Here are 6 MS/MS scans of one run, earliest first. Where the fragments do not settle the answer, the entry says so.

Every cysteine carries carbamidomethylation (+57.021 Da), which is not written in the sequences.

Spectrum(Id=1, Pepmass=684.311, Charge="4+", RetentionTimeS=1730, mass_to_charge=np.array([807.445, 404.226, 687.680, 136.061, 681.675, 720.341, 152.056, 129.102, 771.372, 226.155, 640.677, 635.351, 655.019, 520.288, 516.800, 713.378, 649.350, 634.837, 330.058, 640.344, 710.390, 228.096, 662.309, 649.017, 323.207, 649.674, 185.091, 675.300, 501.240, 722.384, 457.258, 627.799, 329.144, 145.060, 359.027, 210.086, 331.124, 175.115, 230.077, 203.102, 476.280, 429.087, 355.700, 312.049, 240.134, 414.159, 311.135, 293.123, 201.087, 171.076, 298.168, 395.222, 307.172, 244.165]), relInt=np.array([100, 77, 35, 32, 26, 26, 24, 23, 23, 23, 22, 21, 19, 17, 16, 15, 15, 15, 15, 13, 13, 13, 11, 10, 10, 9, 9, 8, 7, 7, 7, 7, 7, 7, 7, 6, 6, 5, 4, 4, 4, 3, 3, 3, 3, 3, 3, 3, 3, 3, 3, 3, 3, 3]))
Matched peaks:
y4: 476.280
y5^2 +H: 307.172
y6 +P: 710.390
y6^2: 355.700
y7 +P: 807.445
y7^2: 404.226
y9^2 +PK: 516.800
y14^2: 771.372
y19^3: 720.341
b2 +GS: 145.060
y5-18^2: 298.168
y7-18^2: 395.222
y14-98^2: 722.384
b3-18: 228.096
b4-18: 329.144
TT-18 internal: 185.091
TT internal: 203.102
PK internal: 226.155
ND internal: 230.077
PPK internal: 323.207
TND internal: 331.124
Peptide call: GSTTNDPPKQS[Phospho]PGSTS[Phospho]PKPPHTLSR (prob. 50%) / GSTTNDPPKQS[Phospho]PGS[Phospho]TSPKPPHTLSR (prob. 15%) / GSTTNDPPKQS[Phospho]PGST[Phospho]SPKPPHTLSR (prob. 5%) / GST[Phospho]TNDPPKQSPGSTS[Phospho]PKPPHTLSR (prob. 5%)
The peaks do not settle the modification site.
Precursor neutral mass: 2733.215 Da

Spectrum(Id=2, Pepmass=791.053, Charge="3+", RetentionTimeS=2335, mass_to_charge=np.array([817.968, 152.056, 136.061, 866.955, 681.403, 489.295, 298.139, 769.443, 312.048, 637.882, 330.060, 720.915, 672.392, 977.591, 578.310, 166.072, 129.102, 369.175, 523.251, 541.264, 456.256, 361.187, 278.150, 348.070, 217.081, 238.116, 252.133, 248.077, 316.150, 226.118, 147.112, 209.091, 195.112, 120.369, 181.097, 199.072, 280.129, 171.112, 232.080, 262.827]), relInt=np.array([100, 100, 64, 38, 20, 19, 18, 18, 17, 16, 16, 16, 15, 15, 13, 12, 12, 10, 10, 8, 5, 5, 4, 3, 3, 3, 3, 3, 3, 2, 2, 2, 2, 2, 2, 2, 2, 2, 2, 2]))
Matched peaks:
y4: 456.256
y6 +PK: 681.403
y9 +PAK: 977.591
y9^2: 489.295
y12^2 +PSL: 637.882
y16^2: 866.955
b2 +ES: 217.081
b3 +V: 316.150
y13-98^2: 672.392
y14-98^2: 720.915
y15-98^2: 769.443
y16-98^2: 817.968
b2-18: 199.072
b3-18: 298.139
b4-18: 369.175
b6-98: 541.264
VA internal: 171.112
PP internal: 195.112
Peptide call: ESVAAT[Phospho]PPPS[Phospho]PSLPAKPKPPSR (prob. 90%)
Formula: C99H165N27O36P2; Precursor neutral mass: 2370.137 Da; Order not fixed by the main ion series: E1-S2, A4-T6, P7-S10, P11-L13, P14-K16, P17-K18, P19-R22

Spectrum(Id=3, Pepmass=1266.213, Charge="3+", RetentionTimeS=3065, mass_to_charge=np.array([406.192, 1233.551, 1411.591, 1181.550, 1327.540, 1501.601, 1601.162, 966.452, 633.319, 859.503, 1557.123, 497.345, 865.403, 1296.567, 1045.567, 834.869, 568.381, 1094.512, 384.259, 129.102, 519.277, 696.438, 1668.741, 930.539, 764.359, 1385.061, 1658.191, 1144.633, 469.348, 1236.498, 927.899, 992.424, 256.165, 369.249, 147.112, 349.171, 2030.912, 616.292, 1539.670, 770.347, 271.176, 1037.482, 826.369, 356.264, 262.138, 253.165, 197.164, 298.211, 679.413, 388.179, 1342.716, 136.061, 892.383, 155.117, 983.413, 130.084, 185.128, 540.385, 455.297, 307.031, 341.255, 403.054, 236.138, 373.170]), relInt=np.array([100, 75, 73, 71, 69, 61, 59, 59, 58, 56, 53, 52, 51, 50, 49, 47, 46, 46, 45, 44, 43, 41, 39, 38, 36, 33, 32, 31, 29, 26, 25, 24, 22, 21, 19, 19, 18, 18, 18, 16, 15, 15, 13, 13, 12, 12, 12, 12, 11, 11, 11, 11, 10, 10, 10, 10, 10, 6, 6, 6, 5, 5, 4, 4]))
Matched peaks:
y1 +K: 147.112
y2 +D: 262.138
y3 +S: 349.171
y4 +G: 406.192
y5 +I: 519.277
y6 +N: 633.319
y7 +M: 764.359
y8 +T: 865.403
y9 +T: 966.452
y10 +A: 1037.482
y11 +G: 1094.512
y12 +S: 1181.550
y13 +D: 1296.567
y14 +D: 1411.591
y15^2 +K: 770.347
y16 +E: 1668.741
y16^2: 834.869
y17^2 +D: 892.383
y18^2 +A: 927.899
y19^2 +E: 992.424
y23^2: 1236.498
b3 +KAA: 271.176
b4 +L: 384.259
b5 +L: 497.345
b6 +A: 568.381
b7 +Q: 696.438
b8 +Y: 859.503
b9 +A: 930.539
b10 +D: 1045.567
b11 +V: 1144.633
y1-18: 129.102
y1-17: 130.084
y4-18: 388.179
y6-17: 616.292
y19-18^2: 983.413
y25-98^2: 1327.540
y26-98^2: 1385.061
y31-98^2: 1658.191
b3-18: 253.165
b7-17: 679.413
b19-98: 2030.912
a4: 356.264
a5: 469.348
a6: 540.385
precursor-98^3: 1233.551
AL internal: 185.128
AAL internal: 256.165
ALL internal: 298.211
AALL internal: 369.249
DEK internal: 373.170
Peptide call: KAALLAQYADVT[Phospho]DEEDEADEKDDSGATTMNIGSDK (prob. 99%)
Formula: C152H243N40O69PS; Precursor neutral mass: 3795.617 Da; Order not fixed by the main ion series: K1-A3, D13-D16

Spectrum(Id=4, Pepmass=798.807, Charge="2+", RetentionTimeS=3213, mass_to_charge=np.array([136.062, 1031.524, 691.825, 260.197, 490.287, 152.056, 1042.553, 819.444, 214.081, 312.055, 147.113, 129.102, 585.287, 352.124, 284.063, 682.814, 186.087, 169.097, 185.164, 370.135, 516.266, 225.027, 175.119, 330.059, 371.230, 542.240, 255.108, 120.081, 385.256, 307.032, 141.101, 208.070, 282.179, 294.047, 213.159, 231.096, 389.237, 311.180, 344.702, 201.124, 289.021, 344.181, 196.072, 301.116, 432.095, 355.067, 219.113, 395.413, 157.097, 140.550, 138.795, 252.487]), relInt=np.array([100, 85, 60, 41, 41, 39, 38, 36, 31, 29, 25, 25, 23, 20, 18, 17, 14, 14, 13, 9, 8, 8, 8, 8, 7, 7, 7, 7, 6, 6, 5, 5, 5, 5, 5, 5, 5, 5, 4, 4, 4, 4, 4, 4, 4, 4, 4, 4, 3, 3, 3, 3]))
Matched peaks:
y1 +K: 147.113
y2 +L: 260.197
y3 +E: 389.237
y4 +T: 490.287
y7 +SEI: 819.444
y9 +PD: 1031.524
y9^2: 516.266
b2 +S[Phospho]G: 225.027
b3 +S: 312.055
y1-18: 129.102
y3-18: 371.230
b3-98: 214.081
b3-18: 294.047
b4-98: 301.116
a3: 284.063
TE internal: 231.096
EIT internal: 344.181
Peptide call: S[Phospho]GSSS[Phospho]PDSEITELK (prob. 70%) / SGS[Phospho]SS[Phospho]PDSEITELK (prob. 20%)
The peaks do not settle the modification site.
Precursor neutral mass: 1595.599 Da

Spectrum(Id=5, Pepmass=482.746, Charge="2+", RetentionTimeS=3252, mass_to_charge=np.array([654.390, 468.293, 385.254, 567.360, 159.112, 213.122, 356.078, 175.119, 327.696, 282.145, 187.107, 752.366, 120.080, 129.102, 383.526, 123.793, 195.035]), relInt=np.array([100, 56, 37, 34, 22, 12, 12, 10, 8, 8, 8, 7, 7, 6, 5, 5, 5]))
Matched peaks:
y1 +R: 175.119
y3 +PI: 385.254
y6 +SVT[Phospho]: 752.366
b2 +[Acetyl]-AV: 213.122
y4-98: 468.293
y5-98: 567.360
y6-98: 654.390
y6-98^2: 327.696
b3-18: 282.145
VS-28 internal: 159.112
VS internal: 187.107
Peptide call: [Acetyl]-AVSVT[Phospho]PIR (prob. 99%)
Formula: C39H70N11O15P; Precursor neutral mass: 963.477 Da; Order not fixed by the main ion series: A1-V2, S3-T5, P6-I7

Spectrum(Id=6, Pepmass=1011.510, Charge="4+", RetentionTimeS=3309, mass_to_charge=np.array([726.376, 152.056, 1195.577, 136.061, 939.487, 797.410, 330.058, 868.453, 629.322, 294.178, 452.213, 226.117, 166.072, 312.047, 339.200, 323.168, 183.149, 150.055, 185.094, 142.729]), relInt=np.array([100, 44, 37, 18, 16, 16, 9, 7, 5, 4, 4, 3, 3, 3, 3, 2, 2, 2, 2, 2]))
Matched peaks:
y5: 629.322
y6 +P: 726.376
y7 +A: 797.410
y8 +A: 868.453
y9 +A: 939.487
QP internal: 226.117
PQP internal: 323.168
IQP internal: 339.200
PPQE internal: 452.213
Peptide call: S[Phospho]PHPAIQPLQAPQPAVHVQGQEPLTASMLAAAPPQEQK (prob. 40%) / SPHPAIQPLQAPQPAVHVQGQEPLTAS[Phospho]MLAAAPPQEQK (prob. 15%) / SPHPAIQPLQAPQPAVHVQGQEPLT[Phospho]ASMLAAAPPQEQK (prob. 5%)
The peaks do not settle the modification site.
Precursor neutral mass: 4042.011 Da

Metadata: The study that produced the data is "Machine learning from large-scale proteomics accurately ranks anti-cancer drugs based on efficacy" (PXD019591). The sample originates from Homo sapiens. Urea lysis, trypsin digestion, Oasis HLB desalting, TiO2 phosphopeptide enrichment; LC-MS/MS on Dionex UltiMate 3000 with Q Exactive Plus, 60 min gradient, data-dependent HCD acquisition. Conditions of this sample: material: cancer cell line. The enzyme used for digestion was trypsin. The instrument was Q Exactive Plus.